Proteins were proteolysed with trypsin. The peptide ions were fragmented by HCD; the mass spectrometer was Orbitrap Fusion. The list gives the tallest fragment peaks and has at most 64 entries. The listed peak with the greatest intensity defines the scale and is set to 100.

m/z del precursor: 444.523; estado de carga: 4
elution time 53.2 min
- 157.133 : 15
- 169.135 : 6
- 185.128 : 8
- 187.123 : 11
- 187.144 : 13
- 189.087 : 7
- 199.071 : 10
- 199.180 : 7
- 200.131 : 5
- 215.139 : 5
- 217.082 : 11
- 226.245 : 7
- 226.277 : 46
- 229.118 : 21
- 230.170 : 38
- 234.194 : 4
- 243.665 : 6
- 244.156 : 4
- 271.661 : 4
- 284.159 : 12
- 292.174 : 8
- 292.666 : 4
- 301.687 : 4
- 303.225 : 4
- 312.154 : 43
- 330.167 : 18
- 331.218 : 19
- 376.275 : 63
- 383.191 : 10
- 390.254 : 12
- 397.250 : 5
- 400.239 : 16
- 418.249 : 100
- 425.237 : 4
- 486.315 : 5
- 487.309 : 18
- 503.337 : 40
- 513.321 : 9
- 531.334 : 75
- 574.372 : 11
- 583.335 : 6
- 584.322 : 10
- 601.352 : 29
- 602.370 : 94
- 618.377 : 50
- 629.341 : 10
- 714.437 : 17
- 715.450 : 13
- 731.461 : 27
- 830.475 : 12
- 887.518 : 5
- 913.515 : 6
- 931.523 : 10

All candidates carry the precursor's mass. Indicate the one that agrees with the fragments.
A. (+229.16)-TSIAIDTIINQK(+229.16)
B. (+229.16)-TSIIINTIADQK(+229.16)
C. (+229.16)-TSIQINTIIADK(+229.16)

A, (+229.16)-TSIAIDTIINQK(+229.16). The counts of b and y ions that match are 10 for A, 4 for B and 4 for C.

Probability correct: 99%
Fragment ions: 157.133 = IA-CO internal; 185.128 = IA internal; 187.144 = TI-CO internal; 189.087 = DT-CO internal; 199.071 = DT-H2O internal; 215.139 = TI internal; 217.082 = DT internal; 229.118 = ID internal; 230.170 = intact tag; 244.156 = y(2)-NH3 2+; 303.225 = a(1); 312.154 = IDT-H2O internal; 330.167 = IDT internal; 331.218 = b(1); 376.275 = y(1); 390.254 = a(2); 400.239 = b(2)-H2O; 418.249 = b(2); 487.309 = y(2)-NH3; 503.337 = a(3); 513.321 = b(3)-H2O; 531.334 = b(3); 574.372 = a(4); 601.352 = y(3)-NH3; 602.370 = b(4); 618.377 = y(3); 714.437 = y(4)-NH3; 715.450 = b(5); 731.461 = y(4); 830.475 = b(6); 913.515 = b(7)-H2O; 931.523 = b(7)